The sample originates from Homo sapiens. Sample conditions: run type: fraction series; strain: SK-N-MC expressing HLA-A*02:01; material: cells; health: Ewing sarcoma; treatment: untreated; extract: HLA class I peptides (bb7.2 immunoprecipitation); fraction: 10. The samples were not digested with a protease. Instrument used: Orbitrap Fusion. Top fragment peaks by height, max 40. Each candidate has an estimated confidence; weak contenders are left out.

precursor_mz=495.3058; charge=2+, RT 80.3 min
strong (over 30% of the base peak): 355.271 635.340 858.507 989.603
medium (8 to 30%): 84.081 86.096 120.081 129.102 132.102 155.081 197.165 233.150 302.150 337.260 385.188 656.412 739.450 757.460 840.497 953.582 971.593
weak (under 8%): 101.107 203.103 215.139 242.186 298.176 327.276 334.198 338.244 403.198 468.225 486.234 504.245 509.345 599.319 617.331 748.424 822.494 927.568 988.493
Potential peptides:
* KLLPGFTTL, probability 99%
Modifications: none
Explained intensity: 82%
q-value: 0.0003
Protein: Bromodomain-containing protein 9 (BRD9, Q9H8M2)
Location: 362-370
Taxon: Homo sapiens
Measured neutral mass: 988.597 Da
Order not shown by the fragments: K1-L2, P4-G5
Matched peaks: 84.081: immonium K-NH3; 86.096: immonium L/I; 101.107: a1; 120.081: immonium F; 132.102: y1; 155.081: PG internal; 203.103: TT internal; 215.139: y2-H2O; 233.150: y2; 242.186: b2; 302.150: PGF internal; 327.276: a3; 334.198: y3; 337.260: b3-H2O; 338.244: b3-NH3; 355.271: b3; 403.198: PGFT internal; 504.245: PGFTT internal; 509.345: b5; 617.331: y6-H2O; 635.340: y6; 656.412: b6; 739.450: b7-H2O; 748.424: y7; 757.460: b7; 840.497: b8-H2O; 858.507: b8; 989.603: p